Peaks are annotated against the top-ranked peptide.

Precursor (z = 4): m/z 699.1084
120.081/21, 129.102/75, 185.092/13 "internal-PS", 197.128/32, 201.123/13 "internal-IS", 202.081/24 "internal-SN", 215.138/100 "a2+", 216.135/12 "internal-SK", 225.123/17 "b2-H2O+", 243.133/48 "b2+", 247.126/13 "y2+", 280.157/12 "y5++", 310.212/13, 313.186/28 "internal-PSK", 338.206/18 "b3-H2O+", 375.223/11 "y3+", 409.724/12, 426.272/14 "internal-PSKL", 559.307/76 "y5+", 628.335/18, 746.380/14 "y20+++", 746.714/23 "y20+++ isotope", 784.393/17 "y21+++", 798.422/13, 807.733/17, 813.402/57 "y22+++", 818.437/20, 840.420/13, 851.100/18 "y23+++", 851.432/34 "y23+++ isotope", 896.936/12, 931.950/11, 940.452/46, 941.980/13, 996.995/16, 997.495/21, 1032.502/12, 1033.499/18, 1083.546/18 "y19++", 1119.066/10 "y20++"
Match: ELISNASDALDKIRYESLTDPSKLD
Reliability: 0.90
Competing matches: -
Modifications: none | Elemental formula: C120H197N31O45 | Matched intensity: 61%

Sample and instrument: This one is from Homo sapiens. The sample: extract: whole proteome; method: triplex SILAC (light/medium/heavy), basic reversed-phase fractionation, Q Exactive; silac mix: light lenalidomide 1 uM, medium lenalidomide 10 uM, heavy DMSO; fraction: 12. The technique used to fragment the peptides was HCD.